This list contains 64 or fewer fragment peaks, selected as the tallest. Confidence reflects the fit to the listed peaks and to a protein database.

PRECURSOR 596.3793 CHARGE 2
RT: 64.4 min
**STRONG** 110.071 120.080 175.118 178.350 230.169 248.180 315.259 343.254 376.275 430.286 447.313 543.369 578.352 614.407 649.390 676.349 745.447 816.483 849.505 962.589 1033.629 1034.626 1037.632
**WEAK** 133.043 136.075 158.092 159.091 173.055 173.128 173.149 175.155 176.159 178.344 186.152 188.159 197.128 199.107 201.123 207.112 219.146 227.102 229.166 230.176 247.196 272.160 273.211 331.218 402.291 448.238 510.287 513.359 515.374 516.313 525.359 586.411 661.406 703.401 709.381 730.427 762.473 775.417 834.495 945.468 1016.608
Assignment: [TMT6plex]-ISLAMAK[TMT6plex], almost certain
Formula: C48[13C]8H100N10[15N]2O13S
Error: -1.9 ppm
Cleavages seen: 6 of 6
Protein match: Na(+)/H(+) exchange regulatory cofactor NHE-RF1 (NHERF1, O14745)
Species: Homo sapiens
Neutral mass: 1190.744 Da
Specificity: one end was not made by the enzyme
Annotated peaks: 173.128 int(SL-CO); 201.123 int(SL); 230.169 cleaved tag; 272.160 int(SLA); 315.259 a1; 343.254 b1; 376.275 y1; 402.291 a2; 430.286 b2; 447.313 y2; 515.374 a3; 525.359 b3-H2O; 543.369 b3; 578.352 y3; 586.411 a4; 614.407 b4; 649.390 y4; 745.447 b5; 762.473 y5; 816.483 b6; 849.505 y6

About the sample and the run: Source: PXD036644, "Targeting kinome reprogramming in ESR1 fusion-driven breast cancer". Organisms in this study: Homo sapiens and Mus musculus. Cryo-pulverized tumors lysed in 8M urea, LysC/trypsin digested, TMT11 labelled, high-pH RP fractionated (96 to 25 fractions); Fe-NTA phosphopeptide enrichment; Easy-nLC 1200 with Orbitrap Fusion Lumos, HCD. Sample conditions: material: patient-derived xenograft tumor; clinical group: ER-positive breast cancer; fraction: 04. The digesting enzyme was trypsin. Ion dissociation was performed by HCD.